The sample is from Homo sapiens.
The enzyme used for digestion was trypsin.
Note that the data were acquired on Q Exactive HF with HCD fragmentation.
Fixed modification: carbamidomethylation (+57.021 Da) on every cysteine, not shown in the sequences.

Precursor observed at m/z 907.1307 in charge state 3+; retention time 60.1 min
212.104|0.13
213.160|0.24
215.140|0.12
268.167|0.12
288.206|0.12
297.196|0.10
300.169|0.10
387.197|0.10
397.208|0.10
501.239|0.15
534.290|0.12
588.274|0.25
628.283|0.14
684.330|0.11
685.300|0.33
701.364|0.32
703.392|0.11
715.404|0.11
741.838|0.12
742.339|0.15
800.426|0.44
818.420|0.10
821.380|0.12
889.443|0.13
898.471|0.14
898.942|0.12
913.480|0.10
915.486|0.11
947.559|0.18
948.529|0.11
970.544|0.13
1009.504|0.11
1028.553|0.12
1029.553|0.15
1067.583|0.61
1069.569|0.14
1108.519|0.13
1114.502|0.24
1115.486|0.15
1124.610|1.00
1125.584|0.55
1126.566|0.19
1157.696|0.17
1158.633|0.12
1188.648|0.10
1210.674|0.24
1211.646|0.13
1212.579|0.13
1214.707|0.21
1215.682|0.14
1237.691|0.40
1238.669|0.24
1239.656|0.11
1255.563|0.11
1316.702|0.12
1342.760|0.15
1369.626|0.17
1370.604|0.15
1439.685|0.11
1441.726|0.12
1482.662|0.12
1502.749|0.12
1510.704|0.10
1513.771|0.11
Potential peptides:
- DPNPM[Oxidation]HIDATFNIIGPGIVLSNPDR [possible]
- DP[Oxidation]NPMHIDATFNIIGPGIVLSNPDR [unlikely]
- DPNP[Oxidation]MHIDATFNIIGPGIVLSNPDR [unlikely]
Protein: Glycine amidinotransferase, mitochondrial (GATM, P50440); Protein positions: 298-322; Species: Homo sapiens
Explained peaks for the leading candidate:
212.104|0.13 = internal GPG
213.160|0.24 = ?
215.140|0.12 = ?
268.167|0.12 = internal IGP
288.206|0.12 = ?
297.196|0.10 = ?
300.169|0.10 = ?
387.197|0.10 = y3+
397.208|0.10 = ?
501.239|0.15 = y4+
534.290|0.12 = y10++
588.274|0.25 = y5+
628.283|0.14 = b11++
684.330|0.11 = y6-NH3+
685.300|0.33 = b12++
701.364|0.32 = y6+
703.392|0.11 = ?
715.404|0.11 = ?
741.838|0.12 = b13++
742.339|0.15 = b13++ M+1
800.426|0.44 = y7+
818.420|0.10 = ?
821.380|0.12 = ?
889.443|0.13 = ?
898.471|0.14 = ?
898.942|0.12 = ?
913.480|0.10 = ?
915.486|0.11 = ?
947.559|0.18 = ?
948.529|0.11 = ?
970.544|0.13 = y9+
1009.504|0.11 = ?
1028.553|0.12 = ?
1029.553|0.15 = ?
1067.583|0.61 = y10+
1069.569|0.14 = ?
1108.519|0.13 = ?
1114.502|0.24 = ?
1115.486|0.15 = ?
1124.610|1.00 = y11+
1125.584|0.55 = ?
1126.566|0.19 = ?
1157.696|0.17 = ?
1158.633|0.12 = ?
1188.648|0.10 = ?
1210.674|0.24 = ?
1211.646|0.13 = ?
1212.579|0.13 = ?
1214.707|0.21 = ?
1215.682|0.14 = ?
1237.691|0.40 = y12+
1238.669|0.24 = ?
1239.656|0.11 = ?
1255.563|0.11 = b11+
1316.702|0.12 = ?
1342.760|0.15 = ?
1369.626|0.17 = ?
1370.604|0.15 = ?
1439.685|0.11 = ?
1441.726|0.12 = ?
1482.662|0.12 = b13+
1502.749|0.12 = ?
1510.704|0.10 = ?
1513.771|0.11 = ?